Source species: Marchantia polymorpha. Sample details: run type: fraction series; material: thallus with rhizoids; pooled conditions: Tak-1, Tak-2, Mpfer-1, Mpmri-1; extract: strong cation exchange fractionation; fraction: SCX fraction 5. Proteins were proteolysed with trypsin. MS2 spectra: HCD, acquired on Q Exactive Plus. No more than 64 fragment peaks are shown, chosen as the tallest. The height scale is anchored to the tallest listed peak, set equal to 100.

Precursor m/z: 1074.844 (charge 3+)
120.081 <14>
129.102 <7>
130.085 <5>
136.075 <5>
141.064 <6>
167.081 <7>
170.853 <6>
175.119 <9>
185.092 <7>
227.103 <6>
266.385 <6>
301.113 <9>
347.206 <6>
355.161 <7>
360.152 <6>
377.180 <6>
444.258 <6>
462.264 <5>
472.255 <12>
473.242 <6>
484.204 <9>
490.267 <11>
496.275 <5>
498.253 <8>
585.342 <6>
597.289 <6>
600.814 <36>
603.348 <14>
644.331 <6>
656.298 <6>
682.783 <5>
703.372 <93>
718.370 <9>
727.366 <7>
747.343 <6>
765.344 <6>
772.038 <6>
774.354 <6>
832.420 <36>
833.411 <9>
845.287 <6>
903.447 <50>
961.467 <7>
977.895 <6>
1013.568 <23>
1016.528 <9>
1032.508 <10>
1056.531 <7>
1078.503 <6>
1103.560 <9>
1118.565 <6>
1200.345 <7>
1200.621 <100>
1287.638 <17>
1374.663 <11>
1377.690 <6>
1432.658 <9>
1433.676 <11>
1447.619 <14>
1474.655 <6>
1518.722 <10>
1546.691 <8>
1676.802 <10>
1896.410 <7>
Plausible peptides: {"AGFTLLDWQDGQDVASGSSSPSLAEPSATATR": "very strong"}
Chemical formula: C137H212N38O52
Monoisotopic mass: 3221.5113 Da
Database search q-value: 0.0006
Observed mass: 3221.510 Da
Stretches of unproven order: A1-T4, W8-Q9, D10-V14, A15-S16, G17-S18, P26-T29, A30-T31
Labelled peaks: 120.081 [F immonium], 167.081 [SP-H2O internal], 175.119 [y1], 185.092 [SP internal], 227.103 [EP internal], 301.113 [QDG internal], 347.206 [y3], 377.180 [b4], 472.255 [b5-H2O], 490.267 [b5], 498.253 [PSLAE internal], 585.342 [b6-H2O], 600.814 [y12 2+], 603.348 [b6], 644.331 [y13 2+], 703.372 [y7], 718.370 [b7], 832.420 [y8], 903.447 [y9], 1016.528 [y10], 1032.508 [b9], 1103.560 [y11], 1200.621 [y12], 1287.638 [y13], 1374.663 [y14], 1518.722 [y16], 1546.691 [b14], 1676.802 [y18]